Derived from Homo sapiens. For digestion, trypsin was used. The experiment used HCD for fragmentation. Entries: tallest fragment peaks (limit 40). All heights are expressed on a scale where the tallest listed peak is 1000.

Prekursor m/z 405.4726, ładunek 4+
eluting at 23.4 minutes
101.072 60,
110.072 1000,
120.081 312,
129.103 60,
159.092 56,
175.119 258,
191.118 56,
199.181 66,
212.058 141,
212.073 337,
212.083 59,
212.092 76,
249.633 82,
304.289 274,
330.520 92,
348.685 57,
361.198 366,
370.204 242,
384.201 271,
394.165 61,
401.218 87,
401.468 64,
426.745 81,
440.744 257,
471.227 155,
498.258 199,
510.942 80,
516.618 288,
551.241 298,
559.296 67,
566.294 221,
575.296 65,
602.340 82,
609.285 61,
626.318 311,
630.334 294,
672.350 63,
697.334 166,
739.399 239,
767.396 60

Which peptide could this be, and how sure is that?
AFRPSAHLIQHWR
Assignment confidence: very high, 99%
Other possibilities: none

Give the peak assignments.
y1 (175.119), y2 (361.198), y3 (498.258), y3^2 (249.633), y4 (626.318), y5 (739.399), y5^2 (370.204), y6^2 (426.745), y7^3 (330.520), y12^3 (516.618), b5 (559.296), b6 (630.334), b7 (767.396), b7^2 (384.201), b8^2 (440.744), y4-NH3 (609.285), a2 (191.118), a6 (602.340), p-NH3^4 (401.218), imm. Q (101.072), imm. H (110.072), imm. F (120.081), imm. W (159.092), p-NH3^4 isotope (401.468)

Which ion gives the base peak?
m/z 110.072 is assigned as imm. H, that is, the immonium ion of histidine.